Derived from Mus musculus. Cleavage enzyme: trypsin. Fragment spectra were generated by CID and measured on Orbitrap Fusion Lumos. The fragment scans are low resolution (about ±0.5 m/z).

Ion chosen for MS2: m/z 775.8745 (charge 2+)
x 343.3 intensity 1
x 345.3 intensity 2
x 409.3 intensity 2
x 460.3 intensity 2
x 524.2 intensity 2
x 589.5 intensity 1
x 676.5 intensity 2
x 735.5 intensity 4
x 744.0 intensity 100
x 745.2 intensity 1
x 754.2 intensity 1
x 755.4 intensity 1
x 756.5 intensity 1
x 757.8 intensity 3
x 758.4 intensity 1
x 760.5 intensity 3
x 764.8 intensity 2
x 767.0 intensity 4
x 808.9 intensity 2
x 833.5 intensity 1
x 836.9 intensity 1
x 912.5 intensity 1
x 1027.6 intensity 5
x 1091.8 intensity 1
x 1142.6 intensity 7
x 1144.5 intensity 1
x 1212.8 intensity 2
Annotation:
b1 343.3
y3 409.3
y4 524.2
p-H2O++ 767.0
b6 912.5
b7 1027.6
b8 1142.6
Top candidate: (+229.16)-IQANQQDDSM(+15.99)R (90%)
Modified residues: a TMT 6/10/11-plex tag on the N-terminus and oxidation on M10
Calculated mass: 1549.7358 Da
Share of listed intensity explained: 15%
Bond coverage: 4 of 10
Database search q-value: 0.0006
Protein: Lipolysis-stimulated lipoprotein receptor (Lsr, Q99KG5)
Protein positions: 336-346